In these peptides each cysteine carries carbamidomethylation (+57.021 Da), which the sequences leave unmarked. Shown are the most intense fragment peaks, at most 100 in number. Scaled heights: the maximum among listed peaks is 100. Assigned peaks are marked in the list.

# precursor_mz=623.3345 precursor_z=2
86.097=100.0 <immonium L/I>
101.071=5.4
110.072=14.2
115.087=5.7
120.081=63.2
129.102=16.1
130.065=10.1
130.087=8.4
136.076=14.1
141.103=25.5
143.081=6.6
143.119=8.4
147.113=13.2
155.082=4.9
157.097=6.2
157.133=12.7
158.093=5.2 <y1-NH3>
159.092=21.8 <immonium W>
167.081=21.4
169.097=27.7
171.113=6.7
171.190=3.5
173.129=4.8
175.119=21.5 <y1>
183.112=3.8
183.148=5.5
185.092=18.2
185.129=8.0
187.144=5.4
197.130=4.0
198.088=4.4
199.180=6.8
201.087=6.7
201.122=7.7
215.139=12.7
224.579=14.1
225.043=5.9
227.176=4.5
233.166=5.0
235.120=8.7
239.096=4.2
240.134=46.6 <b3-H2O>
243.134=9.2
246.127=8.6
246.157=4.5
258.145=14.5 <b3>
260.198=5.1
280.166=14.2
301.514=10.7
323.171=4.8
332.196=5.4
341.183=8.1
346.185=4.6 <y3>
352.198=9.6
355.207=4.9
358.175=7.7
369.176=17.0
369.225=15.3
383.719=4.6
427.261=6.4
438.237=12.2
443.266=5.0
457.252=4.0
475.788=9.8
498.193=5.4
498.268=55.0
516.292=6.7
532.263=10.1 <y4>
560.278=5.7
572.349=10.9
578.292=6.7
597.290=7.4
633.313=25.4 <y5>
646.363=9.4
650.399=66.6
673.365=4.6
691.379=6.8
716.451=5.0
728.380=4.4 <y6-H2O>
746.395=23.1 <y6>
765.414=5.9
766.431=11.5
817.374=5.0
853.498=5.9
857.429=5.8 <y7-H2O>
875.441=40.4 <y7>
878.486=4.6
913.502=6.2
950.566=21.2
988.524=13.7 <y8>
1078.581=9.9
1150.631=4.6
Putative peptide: GSLLELTWNGR
Match confidence: 0.99
PTMs: none
Error: +2.5 ppm
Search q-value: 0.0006
Precursor neutral mass: 1244.654 Da

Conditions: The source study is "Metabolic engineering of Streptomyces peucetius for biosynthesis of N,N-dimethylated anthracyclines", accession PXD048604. Sample: Streptomyces peucetius subsp. caesius. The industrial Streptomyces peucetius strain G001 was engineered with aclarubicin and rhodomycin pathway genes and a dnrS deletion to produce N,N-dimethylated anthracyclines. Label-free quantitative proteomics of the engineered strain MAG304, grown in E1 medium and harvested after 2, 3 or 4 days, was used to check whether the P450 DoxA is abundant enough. The sample was digested using trypsin. Tandem mass spectra were obtained on Q Exactive HF by means of HCD fragmentation.